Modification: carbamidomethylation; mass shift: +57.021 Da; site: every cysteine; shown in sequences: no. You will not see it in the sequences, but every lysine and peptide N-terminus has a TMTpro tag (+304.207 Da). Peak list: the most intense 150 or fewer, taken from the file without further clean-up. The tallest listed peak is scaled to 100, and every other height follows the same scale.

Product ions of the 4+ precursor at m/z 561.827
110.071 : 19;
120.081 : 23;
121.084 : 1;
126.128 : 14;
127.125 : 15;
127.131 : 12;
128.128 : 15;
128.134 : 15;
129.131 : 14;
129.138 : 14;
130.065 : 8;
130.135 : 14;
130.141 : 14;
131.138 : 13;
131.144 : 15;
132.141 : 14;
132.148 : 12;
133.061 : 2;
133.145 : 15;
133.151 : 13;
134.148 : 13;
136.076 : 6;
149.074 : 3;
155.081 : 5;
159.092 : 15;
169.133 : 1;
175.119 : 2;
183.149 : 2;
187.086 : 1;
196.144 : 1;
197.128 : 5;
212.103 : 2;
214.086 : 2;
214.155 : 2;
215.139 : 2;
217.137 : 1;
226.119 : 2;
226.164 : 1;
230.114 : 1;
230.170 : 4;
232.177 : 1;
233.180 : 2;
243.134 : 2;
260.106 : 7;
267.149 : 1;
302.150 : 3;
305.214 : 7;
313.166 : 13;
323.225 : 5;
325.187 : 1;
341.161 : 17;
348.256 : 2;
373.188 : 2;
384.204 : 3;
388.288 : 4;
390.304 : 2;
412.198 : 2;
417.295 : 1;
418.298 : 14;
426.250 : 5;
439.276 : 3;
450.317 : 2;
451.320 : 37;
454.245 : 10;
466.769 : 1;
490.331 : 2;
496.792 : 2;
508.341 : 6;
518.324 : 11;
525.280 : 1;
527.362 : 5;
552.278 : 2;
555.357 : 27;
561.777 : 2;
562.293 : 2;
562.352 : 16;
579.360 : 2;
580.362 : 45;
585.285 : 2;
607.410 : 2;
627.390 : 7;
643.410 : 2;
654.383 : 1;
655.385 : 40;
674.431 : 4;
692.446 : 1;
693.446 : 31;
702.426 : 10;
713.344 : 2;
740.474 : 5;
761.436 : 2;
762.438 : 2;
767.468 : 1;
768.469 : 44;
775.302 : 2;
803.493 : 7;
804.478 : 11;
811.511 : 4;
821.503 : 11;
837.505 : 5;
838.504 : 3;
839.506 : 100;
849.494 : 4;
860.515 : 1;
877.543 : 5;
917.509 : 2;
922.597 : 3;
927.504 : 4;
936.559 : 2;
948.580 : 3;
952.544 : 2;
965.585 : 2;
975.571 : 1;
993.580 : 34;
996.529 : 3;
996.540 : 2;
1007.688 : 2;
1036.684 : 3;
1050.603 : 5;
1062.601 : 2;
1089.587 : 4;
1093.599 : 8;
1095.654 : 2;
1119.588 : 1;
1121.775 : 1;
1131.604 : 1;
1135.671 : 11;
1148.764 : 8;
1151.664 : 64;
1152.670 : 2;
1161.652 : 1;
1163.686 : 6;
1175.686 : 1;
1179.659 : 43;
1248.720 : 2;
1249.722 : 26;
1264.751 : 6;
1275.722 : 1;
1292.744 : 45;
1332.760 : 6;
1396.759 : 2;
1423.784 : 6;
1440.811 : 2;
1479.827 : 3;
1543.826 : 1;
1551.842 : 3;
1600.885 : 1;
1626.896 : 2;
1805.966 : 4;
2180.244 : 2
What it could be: {"NVHLAPGWLMQLEK": "99%"}
PTMs: only the fixed ones; Calculated mass: 2243.2746 Da; Bond coverage: 12 of 13; Source protein: Cytoplasmic dynein 1 heavy chain 1 (Dync1h1, P38650); Position in protein: 4096-4109; Taxon: Rattus norvegicus
Peaks accounted for: b5 = 839.506, a8 = 1151.664, y2 = 580.362, b9 = 1292.744, b4 = 768.469, b8 = 1179.659, b3 = 655.385, y1 = 451.320, b7 = 993.580, y3 = 693.446, imm(H) = 110.071, int. PGW = 341.161, y2-18 = 562.352, reporter = 133.145, reporter = 127.125, reporter = 128.128, reporter = 128.134, imm(W) = 159.092, reporter = 131.144, reporter = 130.135, reporter = 132.141, reporter = 129.138, reporter = 130.141, reporter = 126.128, reporter = 129.131, reporter = 134.148, reporter = 133.151, reporter = 131.138, reporter = 127.131, reporter = 132.148, y4 = 821.503, y4-17 = 804.478, b2 = 518.324, int. PGWL = 454.245, tag ion = 305.214, y4-18 = 803.493, a3 = 627.390, int. MQ = 260.106, b10 = 1423.784, a9 = 1264.751, int. PG = 155.081, a4 = 740.474, a5 = 811.511, b11 = 1551.842, int. PGWLMQ = 713.344, b6 = 936.559, a8 iso1 = 1152.670, int. LE-28 = 215.139, a2 = 490.331, int. PGWLM = 585.285, int. APGW = 412.198, y5 = 952.544, int. APG = 226.119, int. LMQ = 373.188, a7 = 965.585, int. LE = 243.134, b9-17 = 1275.722, b8-18 = 1161.652, b7-18 = 975.571, y1^2 = 226.164

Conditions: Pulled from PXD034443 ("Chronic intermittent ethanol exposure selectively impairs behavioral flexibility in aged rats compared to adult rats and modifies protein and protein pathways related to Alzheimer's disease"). The specimen is from Rattus norvegicus. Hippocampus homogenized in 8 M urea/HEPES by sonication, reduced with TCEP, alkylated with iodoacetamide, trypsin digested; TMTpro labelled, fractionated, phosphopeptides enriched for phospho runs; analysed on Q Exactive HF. Recorded for this sample: material: hippocampus; time: young adult (8 weeks old at start); tmt mix: ethanol gavage and water gavage rats; fraction: 17. Digestion of the proteins employed trypsin. The data come from Q Exactive HF.